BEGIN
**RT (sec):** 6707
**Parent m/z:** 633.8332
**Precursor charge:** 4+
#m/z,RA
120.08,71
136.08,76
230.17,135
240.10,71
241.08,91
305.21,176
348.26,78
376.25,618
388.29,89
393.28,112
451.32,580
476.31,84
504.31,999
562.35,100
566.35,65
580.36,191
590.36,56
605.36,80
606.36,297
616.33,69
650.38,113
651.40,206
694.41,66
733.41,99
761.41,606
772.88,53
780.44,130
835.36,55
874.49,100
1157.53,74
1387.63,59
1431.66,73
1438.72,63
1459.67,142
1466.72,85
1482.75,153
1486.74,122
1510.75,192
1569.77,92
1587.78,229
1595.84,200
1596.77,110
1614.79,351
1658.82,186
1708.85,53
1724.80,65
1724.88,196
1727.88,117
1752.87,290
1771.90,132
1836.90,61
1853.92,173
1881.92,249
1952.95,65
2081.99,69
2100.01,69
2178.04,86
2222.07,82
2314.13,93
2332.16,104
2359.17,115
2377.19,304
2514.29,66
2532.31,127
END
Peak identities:
451.32 y1
580.36 y2
651.40 y3
780.44 y4
1486.74 y10
1587.78 y11
1658.82 y12
1771.90 y13
376.25 b1
504.31 b2
761.41 b4
874.49 b5
1752.87 b13
1881.92 b14
1952.95 b15
2081.99 b16
562.35 y2-H2O
1157.53 y7-NH3
1569.77 y11-H2O
616.33 b3-NH3
348.26 a1
476.31 a2
605.36 a3
733.41 a4
1724.88 a13
1853.92 a14
2532.31 parent
305.21 tag ion
Call: [+304.2071]-AQEQLATALQNLEEAEK[+304.2071] and a calcium ion in place of two protons (+37.947 Da), position not fixed by the fragments
How sure: highly likely, 90%
Other possibilities: none in contention

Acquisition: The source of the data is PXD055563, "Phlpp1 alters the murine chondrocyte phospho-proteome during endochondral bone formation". organism=Mus musculus. Conditions of this sample: material: chondrocytes; extract: total protein (unenriched); fraction: 10. Cleaved with trypsin. MS used: Orbitrap Fusion Lumos.